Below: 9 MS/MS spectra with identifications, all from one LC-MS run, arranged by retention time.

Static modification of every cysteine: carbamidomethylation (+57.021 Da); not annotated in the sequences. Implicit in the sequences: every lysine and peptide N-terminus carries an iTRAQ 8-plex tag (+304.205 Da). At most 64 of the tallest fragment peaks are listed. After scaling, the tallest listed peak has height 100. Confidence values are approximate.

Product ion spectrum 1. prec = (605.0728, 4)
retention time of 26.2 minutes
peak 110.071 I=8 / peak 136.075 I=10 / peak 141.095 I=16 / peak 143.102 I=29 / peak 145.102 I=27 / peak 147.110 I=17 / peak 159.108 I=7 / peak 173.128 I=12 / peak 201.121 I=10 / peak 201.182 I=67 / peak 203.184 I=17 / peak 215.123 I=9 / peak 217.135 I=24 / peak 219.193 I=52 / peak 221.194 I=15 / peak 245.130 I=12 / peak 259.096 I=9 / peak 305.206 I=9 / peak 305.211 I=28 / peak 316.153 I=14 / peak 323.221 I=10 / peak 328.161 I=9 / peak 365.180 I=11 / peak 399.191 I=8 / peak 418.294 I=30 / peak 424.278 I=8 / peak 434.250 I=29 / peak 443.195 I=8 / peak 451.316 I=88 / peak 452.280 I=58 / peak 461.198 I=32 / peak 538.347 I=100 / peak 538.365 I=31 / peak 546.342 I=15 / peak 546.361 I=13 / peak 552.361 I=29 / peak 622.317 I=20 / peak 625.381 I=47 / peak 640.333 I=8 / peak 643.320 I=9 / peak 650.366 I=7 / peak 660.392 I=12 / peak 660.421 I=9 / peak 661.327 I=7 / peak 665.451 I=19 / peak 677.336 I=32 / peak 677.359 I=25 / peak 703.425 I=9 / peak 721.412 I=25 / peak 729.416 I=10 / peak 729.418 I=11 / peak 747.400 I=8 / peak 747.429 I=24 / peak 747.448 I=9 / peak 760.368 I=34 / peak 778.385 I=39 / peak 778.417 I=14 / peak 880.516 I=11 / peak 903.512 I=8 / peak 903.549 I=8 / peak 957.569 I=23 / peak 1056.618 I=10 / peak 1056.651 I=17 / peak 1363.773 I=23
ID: EGDATPFTDVTVDNISK (0.90)
Fragment ions: 305.21 intact tag, 434.25 b1, 451.32 y1, 461.20 int PFTD, 538.35 y2, 677.34 b4, 760.37 b5-H2O, 778.39 b5

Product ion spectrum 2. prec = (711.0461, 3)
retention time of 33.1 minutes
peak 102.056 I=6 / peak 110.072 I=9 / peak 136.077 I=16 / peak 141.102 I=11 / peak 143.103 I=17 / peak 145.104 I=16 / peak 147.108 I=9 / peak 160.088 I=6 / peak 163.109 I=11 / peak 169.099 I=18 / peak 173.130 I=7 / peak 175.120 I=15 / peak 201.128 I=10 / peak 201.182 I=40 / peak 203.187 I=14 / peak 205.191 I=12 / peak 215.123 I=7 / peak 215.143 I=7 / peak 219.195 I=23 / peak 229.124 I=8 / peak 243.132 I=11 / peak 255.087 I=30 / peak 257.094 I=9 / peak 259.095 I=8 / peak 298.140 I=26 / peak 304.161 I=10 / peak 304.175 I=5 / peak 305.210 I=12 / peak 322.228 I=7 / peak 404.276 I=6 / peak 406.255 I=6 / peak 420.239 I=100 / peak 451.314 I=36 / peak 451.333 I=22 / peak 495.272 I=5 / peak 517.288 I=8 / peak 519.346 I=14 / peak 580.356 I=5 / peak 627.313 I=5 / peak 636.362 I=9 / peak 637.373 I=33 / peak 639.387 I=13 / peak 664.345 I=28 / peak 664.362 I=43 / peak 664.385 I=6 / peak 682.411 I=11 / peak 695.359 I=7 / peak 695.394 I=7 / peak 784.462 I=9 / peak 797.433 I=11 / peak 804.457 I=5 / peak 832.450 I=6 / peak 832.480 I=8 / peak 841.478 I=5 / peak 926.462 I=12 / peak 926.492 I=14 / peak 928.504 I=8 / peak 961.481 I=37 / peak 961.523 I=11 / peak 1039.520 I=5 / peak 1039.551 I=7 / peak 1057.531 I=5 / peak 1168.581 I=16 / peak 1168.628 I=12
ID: DPFPAELESGFGEK (0.99)
Fragment ions: 298.14 int PAE, 305.21 intact tag, 420.24 b1, 451.31 y1, 517.29 b2, 580.36 y2, 636.36 a3, 637.37 y3, 664.36 b3, 784.46 y4, 804.46 a5, 832.45 b5, 841.48 y5, 928.50 y6, 961.48 b6, 1039.55 y7-H2O, 1057.53 y7

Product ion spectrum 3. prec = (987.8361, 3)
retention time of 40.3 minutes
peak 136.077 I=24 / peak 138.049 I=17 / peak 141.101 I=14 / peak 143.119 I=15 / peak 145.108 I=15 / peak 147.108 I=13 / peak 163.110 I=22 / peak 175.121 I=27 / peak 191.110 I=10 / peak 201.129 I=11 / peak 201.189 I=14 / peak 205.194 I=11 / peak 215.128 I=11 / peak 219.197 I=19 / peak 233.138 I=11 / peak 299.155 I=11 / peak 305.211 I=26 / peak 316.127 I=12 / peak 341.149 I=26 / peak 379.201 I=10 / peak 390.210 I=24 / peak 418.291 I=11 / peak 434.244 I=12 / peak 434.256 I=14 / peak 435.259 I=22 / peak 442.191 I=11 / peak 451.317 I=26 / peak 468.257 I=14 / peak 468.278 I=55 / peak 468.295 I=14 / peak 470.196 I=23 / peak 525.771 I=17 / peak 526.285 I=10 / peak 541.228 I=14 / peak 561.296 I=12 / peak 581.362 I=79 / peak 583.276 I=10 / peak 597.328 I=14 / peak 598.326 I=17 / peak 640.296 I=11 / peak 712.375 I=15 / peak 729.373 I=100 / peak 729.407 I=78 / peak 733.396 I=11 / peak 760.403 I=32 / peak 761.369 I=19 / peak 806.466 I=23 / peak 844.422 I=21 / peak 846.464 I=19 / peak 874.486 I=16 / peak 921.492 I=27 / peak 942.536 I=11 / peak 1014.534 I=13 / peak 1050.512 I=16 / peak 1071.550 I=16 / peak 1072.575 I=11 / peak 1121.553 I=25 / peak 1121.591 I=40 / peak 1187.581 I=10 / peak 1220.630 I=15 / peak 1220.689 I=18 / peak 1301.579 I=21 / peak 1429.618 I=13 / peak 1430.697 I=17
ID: YLPQDEAVAAGLGADDGGLDPLESQR (0.90)
Fragment ions: 136.08 imm. Y, 175.12 y1, 341.15 int PQD, 390.21 y3, 468.28 b1, 541.23 int PQDEA, 581.36 b2, 640.30 int PQDEAV, 712.38 y6-NH3, 806.47 b4, 844.42 y7, 921.49 b5, 1014.53 y9, 1071.55 y10, 1121.59 b7, 1220.63 b8, 1301.58 y12

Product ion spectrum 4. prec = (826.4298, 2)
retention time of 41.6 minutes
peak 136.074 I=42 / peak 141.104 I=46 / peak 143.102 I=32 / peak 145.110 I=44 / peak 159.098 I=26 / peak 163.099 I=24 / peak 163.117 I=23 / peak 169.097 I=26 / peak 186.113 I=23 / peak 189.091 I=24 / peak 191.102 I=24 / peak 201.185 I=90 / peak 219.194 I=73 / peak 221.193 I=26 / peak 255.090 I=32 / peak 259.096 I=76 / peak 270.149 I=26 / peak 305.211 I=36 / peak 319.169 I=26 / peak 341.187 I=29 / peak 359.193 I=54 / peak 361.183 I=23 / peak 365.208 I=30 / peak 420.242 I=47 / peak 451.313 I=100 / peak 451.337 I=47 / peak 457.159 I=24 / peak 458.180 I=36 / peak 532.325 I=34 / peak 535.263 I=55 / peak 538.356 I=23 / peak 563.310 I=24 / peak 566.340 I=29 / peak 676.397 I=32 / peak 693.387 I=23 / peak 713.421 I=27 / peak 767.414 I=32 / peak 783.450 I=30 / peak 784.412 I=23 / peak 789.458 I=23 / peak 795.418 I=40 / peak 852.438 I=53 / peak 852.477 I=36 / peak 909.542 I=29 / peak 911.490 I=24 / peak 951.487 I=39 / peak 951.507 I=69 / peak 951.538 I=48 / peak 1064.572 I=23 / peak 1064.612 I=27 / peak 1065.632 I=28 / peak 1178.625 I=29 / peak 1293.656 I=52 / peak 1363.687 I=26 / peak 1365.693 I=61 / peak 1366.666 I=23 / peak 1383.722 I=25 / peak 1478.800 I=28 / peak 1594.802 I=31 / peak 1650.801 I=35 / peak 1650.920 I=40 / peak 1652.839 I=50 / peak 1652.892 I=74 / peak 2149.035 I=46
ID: DDFLGVINDPATA (0.99)
Fragment ions: 191.10 y2, 305.21 intact tag, 341.19 y4-H2O, 359.19 y4, 420.24 b1, 535.26 b2, 795.42 b4, 852.44 b5, 951.51 b6, 1064.61 b7, 1178.63 b8, 1293.66 b9

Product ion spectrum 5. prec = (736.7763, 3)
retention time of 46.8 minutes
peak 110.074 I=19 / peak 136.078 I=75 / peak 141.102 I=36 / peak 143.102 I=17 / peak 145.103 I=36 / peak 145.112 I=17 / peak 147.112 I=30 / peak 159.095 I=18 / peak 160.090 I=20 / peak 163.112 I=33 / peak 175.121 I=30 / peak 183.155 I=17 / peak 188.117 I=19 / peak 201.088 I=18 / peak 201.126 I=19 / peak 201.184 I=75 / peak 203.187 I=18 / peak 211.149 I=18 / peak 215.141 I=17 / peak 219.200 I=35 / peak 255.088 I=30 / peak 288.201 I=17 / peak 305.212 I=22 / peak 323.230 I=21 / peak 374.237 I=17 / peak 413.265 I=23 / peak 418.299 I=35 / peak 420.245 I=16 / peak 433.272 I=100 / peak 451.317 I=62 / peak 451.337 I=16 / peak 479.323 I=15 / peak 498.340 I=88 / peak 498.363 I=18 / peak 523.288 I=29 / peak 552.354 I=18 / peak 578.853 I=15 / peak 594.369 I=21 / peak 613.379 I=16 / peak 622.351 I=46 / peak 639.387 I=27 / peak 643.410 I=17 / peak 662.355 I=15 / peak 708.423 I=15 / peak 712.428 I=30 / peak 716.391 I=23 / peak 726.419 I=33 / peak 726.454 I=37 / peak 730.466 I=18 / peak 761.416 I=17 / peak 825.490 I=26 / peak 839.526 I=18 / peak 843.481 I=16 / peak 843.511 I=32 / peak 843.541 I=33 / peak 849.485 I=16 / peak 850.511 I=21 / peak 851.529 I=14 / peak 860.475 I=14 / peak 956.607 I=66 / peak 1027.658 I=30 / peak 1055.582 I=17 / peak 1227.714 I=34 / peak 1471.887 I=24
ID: QPISLIAEAAAISSTK (0.99)
Fragment ions: 305.21 intact tag, 433.27 b1, 451.32 y1, 639.39 y3, 643.41 b3, 708.42 y4-H2O, 712.43 b4-H2O, 726.42 y4, 839.53 y5, 843.51 b5, 956.61 b6, 1027.66 b7, 1227.71 b9

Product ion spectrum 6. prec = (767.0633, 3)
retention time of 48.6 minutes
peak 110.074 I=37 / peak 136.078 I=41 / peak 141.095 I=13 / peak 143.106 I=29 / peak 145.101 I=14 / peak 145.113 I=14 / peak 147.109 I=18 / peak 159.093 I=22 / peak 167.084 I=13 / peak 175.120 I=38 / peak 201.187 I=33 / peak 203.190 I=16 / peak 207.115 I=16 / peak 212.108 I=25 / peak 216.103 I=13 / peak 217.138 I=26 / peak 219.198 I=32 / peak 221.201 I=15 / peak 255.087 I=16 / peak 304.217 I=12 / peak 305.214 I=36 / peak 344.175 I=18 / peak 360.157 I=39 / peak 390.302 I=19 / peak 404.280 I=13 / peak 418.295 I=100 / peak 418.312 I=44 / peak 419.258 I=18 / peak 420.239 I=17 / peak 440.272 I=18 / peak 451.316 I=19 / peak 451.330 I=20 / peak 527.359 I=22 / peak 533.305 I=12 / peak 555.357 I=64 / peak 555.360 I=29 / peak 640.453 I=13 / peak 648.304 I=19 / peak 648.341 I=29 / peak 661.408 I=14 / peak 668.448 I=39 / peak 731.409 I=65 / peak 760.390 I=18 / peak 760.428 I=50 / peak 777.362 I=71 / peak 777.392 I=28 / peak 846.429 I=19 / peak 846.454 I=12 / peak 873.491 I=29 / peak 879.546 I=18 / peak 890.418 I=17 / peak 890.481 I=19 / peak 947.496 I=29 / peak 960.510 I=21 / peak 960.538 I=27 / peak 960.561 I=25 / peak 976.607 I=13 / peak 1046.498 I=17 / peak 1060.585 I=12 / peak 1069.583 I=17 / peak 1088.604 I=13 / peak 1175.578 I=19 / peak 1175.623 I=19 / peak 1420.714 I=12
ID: NNDEISSFQSLSAQLWR (0.90)
Fragment ions: 159.09 imm. W, 175.12 y1, 305.21 intact tag, 344.18 y2-NH3, 419.26 b1, 533.31 b2, 648.34 b3, 760.43 y6, 777.36 b4, 873.49 y7, 960.54 y8, 1046.50 b7-H2O, 1088.60 y9

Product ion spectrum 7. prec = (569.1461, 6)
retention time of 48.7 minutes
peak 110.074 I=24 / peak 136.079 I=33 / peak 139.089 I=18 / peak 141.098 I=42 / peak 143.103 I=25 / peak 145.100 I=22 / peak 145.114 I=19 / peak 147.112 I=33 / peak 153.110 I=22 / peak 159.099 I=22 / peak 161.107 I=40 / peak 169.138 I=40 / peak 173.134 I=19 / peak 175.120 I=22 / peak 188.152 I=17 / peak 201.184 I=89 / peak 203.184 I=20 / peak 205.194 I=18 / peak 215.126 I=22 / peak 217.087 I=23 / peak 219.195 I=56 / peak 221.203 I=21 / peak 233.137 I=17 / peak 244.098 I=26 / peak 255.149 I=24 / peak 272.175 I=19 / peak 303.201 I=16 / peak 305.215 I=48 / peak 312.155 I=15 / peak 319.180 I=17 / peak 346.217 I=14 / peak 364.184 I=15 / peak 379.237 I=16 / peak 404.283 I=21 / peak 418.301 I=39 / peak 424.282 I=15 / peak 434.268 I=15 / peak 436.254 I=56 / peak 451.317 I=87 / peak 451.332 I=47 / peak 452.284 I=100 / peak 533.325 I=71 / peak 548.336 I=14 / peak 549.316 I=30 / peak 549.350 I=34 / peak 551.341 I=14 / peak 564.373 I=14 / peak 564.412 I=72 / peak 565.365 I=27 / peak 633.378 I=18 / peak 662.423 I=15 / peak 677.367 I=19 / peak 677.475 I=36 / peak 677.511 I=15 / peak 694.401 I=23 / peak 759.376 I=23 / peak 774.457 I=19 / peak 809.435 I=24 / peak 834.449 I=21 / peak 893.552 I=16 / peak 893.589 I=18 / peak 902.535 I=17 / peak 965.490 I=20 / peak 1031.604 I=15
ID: FIEDSSIPVVTVFNNDPSNHPFVVK (0.90)
Fragment ions: 110.07 imm. H, 305.22 intact tag, 424.28 a1, 451.32 y1, 452.28 b1, 565.37 b2, 694.40 b3, 809.44 b4, 893.59 y5, 965.49 b6-H2O

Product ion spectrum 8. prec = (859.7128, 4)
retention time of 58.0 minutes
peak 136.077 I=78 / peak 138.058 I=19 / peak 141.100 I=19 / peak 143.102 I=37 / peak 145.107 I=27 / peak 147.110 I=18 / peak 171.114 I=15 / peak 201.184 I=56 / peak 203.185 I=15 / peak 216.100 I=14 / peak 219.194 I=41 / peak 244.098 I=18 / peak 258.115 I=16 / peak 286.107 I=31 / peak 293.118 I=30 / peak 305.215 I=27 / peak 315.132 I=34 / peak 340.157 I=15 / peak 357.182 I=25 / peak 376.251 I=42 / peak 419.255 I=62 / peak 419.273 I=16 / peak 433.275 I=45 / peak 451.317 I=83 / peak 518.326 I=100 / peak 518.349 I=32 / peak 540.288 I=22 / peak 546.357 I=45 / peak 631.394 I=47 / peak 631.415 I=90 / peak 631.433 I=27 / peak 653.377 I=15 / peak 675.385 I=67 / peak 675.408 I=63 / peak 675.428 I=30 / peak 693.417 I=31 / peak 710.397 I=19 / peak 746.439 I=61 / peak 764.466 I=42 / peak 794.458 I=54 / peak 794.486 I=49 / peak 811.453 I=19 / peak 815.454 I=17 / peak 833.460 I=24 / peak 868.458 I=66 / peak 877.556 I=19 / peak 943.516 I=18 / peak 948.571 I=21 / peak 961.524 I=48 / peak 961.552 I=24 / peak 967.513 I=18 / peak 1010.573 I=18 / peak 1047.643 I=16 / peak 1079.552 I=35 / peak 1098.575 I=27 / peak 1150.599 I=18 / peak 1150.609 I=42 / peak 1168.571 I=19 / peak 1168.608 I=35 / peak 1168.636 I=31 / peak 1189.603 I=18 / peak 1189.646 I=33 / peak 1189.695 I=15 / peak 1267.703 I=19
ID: NVLYTDSAVAGEAAGISMGLLMVGTGSDK (0.90)
Fragment ions: 136.08 imm. Y, 419.26 b1, 451.32 y1, 518.33 b2, 631.42 b3, 653.38 y3, 710.40 y4, 794.46 b4, 811.45 y5, 868.46 y6, 1079.55 b7-H2O, 1098.58 y8, 1150.61 b8-H2O, 1168.61 b8, 1267.70 b9
Looks chimeric with: AGLEASQIDFYEINEAFSVVALANQK (4+, m/z 859.71): 546.36 b3, 693.42 y3, 746.44 b5, 833.46 b6, 948.57 y6, 961.52 b7, 1047.64 y7

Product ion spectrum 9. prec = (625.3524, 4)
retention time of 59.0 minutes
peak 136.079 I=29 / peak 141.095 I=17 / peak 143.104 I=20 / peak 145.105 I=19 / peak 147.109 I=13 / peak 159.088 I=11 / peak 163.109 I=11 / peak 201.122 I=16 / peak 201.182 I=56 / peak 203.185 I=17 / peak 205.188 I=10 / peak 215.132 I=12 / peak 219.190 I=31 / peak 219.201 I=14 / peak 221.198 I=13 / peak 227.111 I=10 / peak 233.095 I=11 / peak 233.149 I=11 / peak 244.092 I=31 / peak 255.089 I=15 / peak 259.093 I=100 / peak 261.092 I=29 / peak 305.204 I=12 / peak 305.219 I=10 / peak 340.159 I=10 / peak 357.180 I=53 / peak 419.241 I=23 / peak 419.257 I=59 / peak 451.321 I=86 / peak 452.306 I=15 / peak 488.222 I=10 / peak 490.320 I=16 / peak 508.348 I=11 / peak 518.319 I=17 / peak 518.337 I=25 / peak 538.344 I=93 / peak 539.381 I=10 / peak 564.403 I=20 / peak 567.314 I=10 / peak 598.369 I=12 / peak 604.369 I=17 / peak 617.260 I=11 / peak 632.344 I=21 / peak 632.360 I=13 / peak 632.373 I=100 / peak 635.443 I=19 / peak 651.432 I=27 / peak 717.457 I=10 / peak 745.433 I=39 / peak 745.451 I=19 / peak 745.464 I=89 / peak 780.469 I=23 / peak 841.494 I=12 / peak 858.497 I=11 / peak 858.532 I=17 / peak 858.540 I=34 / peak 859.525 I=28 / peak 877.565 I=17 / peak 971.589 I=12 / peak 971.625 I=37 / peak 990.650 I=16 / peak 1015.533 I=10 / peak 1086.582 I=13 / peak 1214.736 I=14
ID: NVNLLIQDIMEMELSK (0.99)
Fragment ions: 419.26 b1, 451.32 y1, 490.32 a2, 518.32 b2, 538.34 y2, 604.37 a3, 632.37 b3, 651.43 y3, 717.46 a4, 745.45 b4, 780.47 y4, 841.49 b5-NH3, 858.53 b5, 971.63 b6

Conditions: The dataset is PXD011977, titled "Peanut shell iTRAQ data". organism=Arachis hypogaea. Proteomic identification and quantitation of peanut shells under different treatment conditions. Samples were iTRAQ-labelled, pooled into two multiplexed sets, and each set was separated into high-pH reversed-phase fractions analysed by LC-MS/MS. Sample details: run type: fraction series; material: shell; extract: high-pH reversed-phase peptide fraction; itraq channels: mixed treatment conditions. Proteins were subjected to digestion with trypsin. MS used: TripleTOF 5600.